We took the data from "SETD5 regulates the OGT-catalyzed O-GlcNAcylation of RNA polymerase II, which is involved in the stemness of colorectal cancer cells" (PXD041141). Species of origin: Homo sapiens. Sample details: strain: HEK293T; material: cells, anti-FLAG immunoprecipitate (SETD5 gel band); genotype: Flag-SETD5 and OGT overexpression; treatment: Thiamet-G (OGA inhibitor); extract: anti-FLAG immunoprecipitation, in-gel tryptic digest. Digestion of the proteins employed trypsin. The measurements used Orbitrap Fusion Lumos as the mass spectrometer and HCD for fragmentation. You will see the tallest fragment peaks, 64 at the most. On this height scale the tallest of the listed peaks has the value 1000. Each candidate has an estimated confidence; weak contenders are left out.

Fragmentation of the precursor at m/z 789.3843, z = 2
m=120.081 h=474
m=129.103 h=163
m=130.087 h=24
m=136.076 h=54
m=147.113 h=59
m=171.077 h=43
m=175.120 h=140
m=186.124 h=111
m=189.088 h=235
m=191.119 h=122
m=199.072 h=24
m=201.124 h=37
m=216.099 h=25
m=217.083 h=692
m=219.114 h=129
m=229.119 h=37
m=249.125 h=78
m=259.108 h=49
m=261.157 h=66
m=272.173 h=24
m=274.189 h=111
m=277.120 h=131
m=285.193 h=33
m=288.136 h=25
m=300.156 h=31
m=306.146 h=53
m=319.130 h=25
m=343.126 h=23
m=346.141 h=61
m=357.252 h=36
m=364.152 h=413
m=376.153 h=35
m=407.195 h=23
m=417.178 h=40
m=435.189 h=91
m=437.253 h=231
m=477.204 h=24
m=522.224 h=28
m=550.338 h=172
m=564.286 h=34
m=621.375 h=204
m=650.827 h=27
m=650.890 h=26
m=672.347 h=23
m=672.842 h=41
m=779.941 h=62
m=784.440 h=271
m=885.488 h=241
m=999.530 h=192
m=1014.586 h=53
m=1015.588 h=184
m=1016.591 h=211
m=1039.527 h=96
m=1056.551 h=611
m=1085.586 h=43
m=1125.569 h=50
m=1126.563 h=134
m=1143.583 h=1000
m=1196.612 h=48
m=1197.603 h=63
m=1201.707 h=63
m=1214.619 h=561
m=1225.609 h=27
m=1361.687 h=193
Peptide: SEFASGNTYALYVR
Certainty: almost certain, 99%
Chemical formula: C71H104N18O23
Monoisotopic mass: 1576.7522 Da
Precursor error: +1.2 ppm
Share of listed intensity explained: 83%
From protein: Cullin-7 (CUL7, Q14999)
Location: 361-374
Order not shown by the fragments: S1-E2
Assigned peaks: {"120.08": "F immonium", "136.08": "Y immonium", "175.12": "y1", "189.09": "a2", "191.12": "internal FA-CO", "199.07": "b2-H2O", "216.10": "internal NT", "217.08": "b2", "219.11": "internal FA", "249.13": "internal EF-CO", "259.11": "internal EF-H2O", "274.19": "y2", "277.12": "internal EF", "288.14": "internal FAS-H2O", "306.15": "internal FAS", "346.14": "b3-H2O", "364.15": "b3", "407.20": "a4", "417.18": "b4-H2O", "435.19": "b4", "437.25": "y3", "522.22": "b5", "550.34": "y4", "621.38": "y5", "672.35": "y12-H2O^2+", "672.84": "y12-NH3^2+", "784.44": "y6", "885.49": "y7", "999.53": "y8", "1039.53": "y9-NH3", "1056.55": "y9", "1125.57": "y10-H2O", "1126.56": "y10-NH3", "1143.58": "y10", "1196.61": "y11-H2O", "1197.60": "y11-NH3", "1214.62": "y11", "1361.69": "y12"}